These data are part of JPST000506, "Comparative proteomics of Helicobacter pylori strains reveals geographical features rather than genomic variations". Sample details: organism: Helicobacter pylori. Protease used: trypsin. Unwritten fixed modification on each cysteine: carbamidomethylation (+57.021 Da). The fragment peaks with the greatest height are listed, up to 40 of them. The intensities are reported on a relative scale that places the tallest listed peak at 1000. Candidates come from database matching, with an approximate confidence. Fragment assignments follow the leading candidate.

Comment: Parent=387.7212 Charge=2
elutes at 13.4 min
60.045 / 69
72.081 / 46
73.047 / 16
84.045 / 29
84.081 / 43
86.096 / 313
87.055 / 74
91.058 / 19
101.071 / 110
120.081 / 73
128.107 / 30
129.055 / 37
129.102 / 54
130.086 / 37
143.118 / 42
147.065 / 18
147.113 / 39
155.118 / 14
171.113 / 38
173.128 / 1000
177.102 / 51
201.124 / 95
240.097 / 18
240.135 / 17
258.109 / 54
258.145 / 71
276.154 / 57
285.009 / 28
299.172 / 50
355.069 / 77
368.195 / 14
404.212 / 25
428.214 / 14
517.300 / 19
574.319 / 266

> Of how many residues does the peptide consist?
It has 7 residues.

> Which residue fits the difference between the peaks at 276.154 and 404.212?
Taking the difference yields 128.058, in agreement with glutamine (Q), residue mass 128.059.

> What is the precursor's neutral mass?
773.428 Da, found by subtracting 1.00728 from the m/z and multiplying the difference by 2.

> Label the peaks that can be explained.
y1 at 147.113; y2 at 276.154; y3 at 404.212; y4 at 517.300; y5 at 574.319; b2 at 201.124; b3 at 258.145; y1-H2O at 129.102; y1-NH3 at 130.086; b3-H2O at 240.135; a1 at 60.045; a2 at 173.128; int. LG-CO at 143.118; int. LG at 171.113; int. QE-H2O at 240.097; int. QE at 258.109; int. GLQ at 299.172; int. GLQE at 428.214; imm(E-H2O) at 84.045; imm(K-NH3) at 84.081; imm(L/I) at 86.096; imm(Q) at 101.071

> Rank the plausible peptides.
SLGLQEK
How sure: almost certain, 99%